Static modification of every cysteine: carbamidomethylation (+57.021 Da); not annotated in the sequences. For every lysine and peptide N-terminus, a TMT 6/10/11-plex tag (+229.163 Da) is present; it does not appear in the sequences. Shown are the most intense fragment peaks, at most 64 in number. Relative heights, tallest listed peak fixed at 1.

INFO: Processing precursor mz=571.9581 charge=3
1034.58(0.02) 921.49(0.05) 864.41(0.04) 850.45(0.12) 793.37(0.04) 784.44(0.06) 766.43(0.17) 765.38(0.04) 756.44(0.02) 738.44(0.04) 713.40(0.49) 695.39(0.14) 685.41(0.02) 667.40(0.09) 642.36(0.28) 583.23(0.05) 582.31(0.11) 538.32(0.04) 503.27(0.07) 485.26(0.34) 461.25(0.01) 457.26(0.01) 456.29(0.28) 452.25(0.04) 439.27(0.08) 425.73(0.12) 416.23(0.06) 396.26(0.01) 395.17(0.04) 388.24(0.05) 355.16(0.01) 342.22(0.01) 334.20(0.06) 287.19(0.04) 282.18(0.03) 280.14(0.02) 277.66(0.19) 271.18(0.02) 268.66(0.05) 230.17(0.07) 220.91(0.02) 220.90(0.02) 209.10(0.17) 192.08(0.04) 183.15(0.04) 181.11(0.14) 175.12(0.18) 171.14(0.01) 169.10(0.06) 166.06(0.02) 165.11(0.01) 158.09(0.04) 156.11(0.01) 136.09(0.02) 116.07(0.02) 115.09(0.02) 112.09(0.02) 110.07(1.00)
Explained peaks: y1 +R = 175.12, y4 +PAL = 456.29, y6 +GE = 642.36, y7 +A = 713.40, y8 +H = 850.45, y8^2+ = 425.73, y9 +A = 921.49, y9^2+ = 461.25, y10 +L = 1034.58, b1 +G = 287.19, b2 +E = 416.23, b3 +S[Phospho] = 583.23, b5 +PL = 793.37, b6 +A = 864.41, y1-NH3 = 158.09, y2-NH3 = 271.18, y3-NH3 = 342.22, y4-NH3 = 439.27, b3-H3PO4 = 485.26, b4-H3PO4 = 582.31, b5-H3PO4 = 695.39, b6-H3PO4 = 766.43, b7-H3PO4^2+ = 452.25, a2 = 388.24, a5 = 765.38, internal PA = 169.10, internal AH-CO = 181.11, internal AH = 209.10, internal AHA = 280.14, internal PLA = 282.18, internal AGEP = 355.16, internal HAGE = 395.17, imm(H) = 110.07, imm(R-NH3) = 112.09, intact tag = 230.17
Leading candidate: GES[Phospho]PLAHAGEPALR
Certainty: secure, 99%
Modified residues: phosphorylation on S3
Monoisotopic mass: 1712.8450 Da
Error: +4.4 ppm
Intensity explained: 83%
Bond coverage: 10 of 13
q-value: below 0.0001
Source protein: Serine-rich coiled-coil domain-containing protein 1 (Ccser1, Q8C0C4)
Residues: 373-386
Organism: Mus musculus
Neutral mass: 1712.852 Da
Residues whose order the peaks leave open: G9-E10, P11-L13

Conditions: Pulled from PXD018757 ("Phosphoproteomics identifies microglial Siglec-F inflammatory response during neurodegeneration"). The sample comes from Mus musculus. Recorded for this sample: method: TMT labelled, phosphopeptide enrichment, LC-MS/MS. The enzyme used for digestion was trypsin. Acquired with HCD fragmentation.